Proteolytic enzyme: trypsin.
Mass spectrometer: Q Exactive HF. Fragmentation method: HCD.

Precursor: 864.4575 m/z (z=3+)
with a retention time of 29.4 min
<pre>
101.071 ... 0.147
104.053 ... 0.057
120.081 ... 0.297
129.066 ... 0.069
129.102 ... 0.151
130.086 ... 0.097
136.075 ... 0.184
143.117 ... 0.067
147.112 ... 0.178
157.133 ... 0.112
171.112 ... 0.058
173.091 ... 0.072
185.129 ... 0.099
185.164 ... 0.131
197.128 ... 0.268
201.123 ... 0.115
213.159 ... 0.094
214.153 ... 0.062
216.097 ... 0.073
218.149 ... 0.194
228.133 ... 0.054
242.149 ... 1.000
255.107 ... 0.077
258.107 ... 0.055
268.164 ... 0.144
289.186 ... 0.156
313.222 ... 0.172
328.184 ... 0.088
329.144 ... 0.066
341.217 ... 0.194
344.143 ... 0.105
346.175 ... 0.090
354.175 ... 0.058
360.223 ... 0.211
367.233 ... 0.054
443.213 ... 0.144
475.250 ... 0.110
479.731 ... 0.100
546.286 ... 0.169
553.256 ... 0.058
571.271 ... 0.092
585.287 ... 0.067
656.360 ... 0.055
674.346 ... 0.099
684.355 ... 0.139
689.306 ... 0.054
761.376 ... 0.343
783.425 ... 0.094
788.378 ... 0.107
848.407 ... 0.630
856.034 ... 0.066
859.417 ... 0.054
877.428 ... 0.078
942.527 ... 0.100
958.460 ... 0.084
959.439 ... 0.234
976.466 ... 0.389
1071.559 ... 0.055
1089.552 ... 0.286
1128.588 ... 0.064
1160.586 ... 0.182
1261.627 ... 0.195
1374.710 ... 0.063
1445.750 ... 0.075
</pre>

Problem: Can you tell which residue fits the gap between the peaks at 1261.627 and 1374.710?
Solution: The spacing of 113.083 matches leucine or isoleucine (L/I), whose residue mass is 113.084.

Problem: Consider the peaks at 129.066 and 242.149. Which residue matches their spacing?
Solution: The spacing comes out at 113.083. That corresponds to leucine or isoleucine (L/I), residue mass 113.084.

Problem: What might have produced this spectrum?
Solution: {"GALVDDIVYTVALTAIQSSQADAAAK": "99%"}

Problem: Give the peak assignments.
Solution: 101.071 [a2] | 129.066 [b2] | 129.102 [y1-H2O] | 130.086 [y1-NH3] | 136.075 [Y immonium] | 143.117 [internal VA-CO] | 147.112 [y1] | 157.133 [internal AL-CO] | 171.112 [internal VA] | 173.091 [internal TA] | 185.129 [internal AL] | 185.164 [internal LV-CO] | 201.123 [y2-NH3] | 213.159 [internal LV] | 214.153 [a3] | 216.097 [internal QS] | 218.149 [y2] | 242.149 [b3] | 258.107 [internal ADA] | 289.186 [y3] | 313.222 [a4] | 328.184 [internal LVD] | 329.144 [internal ADAA] | 341.217 [b4] | 344.143 [internal DDI] | 360.223 [y4] | 443.213 [internal LVDD] | 475.250 [y5] | 479.731 [y10-H2O++] | 546.286 [y6] | 553.256 [b6-H2O] | 571.271 [b6] | 656.360 [a7] | 674.346 [y7] | 684.355 [b7] | 761.376 [y8] | 783.425 [b8] | 848.407 [y9] | 958.460 [y10-H2O] | 959.439 [y10-NH3] | 976.466 [y10] | 1089.552 [y11] | 1128.588 [b11-H2O] | 1160.586 [y12] | 1261.627 [y13] | 1374.710 [y14] | 1445.750 [y15]

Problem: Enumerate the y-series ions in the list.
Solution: y1, y2, y3, y4, y5, y6, y7, y8, y9, y10, y11, y12, y13, y14 and y15.

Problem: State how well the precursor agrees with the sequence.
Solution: Calculated m/z: 864.4569; error: +0.6 ppm.